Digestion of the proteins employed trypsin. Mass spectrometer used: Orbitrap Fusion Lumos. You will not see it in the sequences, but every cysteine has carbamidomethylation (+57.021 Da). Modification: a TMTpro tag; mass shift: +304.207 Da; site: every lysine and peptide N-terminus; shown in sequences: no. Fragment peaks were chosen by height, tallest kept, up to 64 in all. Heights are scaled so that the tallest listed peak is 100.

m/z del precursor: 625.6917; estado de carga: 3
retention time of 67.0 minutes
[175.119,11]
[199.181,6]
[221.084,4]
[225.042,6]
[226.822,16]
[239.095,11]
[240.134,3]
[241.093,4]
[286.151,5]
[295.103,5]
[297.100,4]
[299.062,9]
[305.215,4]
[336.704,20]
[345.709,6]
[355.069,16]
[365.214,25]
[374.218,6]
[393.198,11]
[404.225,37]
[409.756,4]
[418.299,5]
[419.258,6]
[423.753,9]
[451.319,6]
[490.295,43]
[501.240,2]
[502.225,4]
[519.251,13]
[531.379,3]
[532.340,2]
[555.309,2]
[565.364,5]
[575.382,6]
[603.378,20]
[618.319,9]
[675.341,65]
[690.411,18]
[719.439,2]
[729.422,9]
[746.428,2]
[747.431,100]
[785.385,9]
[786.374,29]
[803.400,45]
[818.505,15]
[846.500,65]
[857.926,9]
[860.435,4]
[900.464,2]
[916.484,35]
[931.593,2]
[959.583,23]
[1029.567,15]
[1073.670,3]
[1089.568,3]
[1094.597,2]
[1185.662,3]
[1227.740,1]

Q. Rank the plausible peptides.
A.
1) GQISGVLIQGVDTQR (high)

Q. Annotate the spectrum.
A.
175.119 y1
404.225 y3
519.251 y4
618.319 y5
675.341 y6
803.400 y7
916.484 y8
1029.567 y9
1185.662 y11
490.295 b2
603.378 b3
690.411 b4
747.431 b5
846.500 b6
959.583 b7
286.151 y2-NH3
501.240 y4-H2O
502.225 y4-NH3
785.385 y7-H2O
786.374 y7-NH3
393.198 y7-H2O++
729.422 b5-H2O
575.382 a3
719.439 a5
818.505 a6
931.593 a7
305.215 whole tag

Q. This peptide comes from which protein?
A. Lipoprotein releasing system transmembrane protein (lolC, Q6MMY1), residues 102 to 116.

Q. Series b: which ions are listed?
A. b2, b3, b4, b5, b6 and b7.

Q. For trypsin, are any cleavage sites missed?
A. No site was missed.

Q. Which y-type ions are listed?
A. y1, y3, y4, y5, y6, y7, y8, y9 and y11.